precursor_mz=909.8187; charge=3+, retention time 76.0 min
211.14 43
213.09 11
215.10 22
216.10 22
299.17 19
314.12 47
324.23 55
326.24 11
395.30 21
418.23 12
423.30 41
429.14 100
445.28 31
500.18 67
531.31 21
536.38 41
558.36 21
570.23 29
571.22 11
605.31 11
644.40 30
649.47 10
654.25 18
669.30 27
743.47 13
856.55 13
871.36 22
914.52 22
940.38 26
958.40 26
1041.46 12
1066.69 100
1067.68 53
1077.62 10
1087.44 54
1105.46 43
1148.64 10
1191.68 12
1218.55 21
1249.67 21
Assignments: 418.23 is y4+, 531.31 is y5+ +I, 644.40 is y6+ +L, 743.47 is y7+ +V, 856.55 is y8+ +L, 1066.69 is y10+ +PL, 570.23 is b5+, 669.30 is b6+ +V, 871.36 is b8+ +SD, 958.40 is b9+ +S, 1105.46 is b10+ +F, 1218.55 is b11+ +L, 605.31 is b6-CH4SO+, 940.38 is b9-H2O+, 1041.46 is b10-CH4SO+, 1087.44 is b10-H2O+, 324.23 is int(PLL), 326.24 is int(LLV), 423.30 is int(VPLL), 536.38 is int(PLLVL), 649.47 is int(PLLVLI)
Peptide call: AVM(+15.99)DHVSDSFLETNVPLLVLIEAAK (highly likely)
Molecular formula: C122H199N29O39S; Precursor error: +5.2 ppm; Explained intensity: 52%; Backbone bonds with an ion: 12 of 24; Order not fixed by the main ion series: A1-H5, S7-D8, E12-V15, P16-L17, E22-K25

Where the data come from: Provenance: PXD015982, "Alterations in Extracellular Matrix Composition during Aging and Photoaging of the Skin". Organism: Homo sapiens. Sample conditions: material: skin, forearm (sun-exposed). Proteolysis was carried out with trypsin. Acquisition was done on LTQ Orbitrap Velos.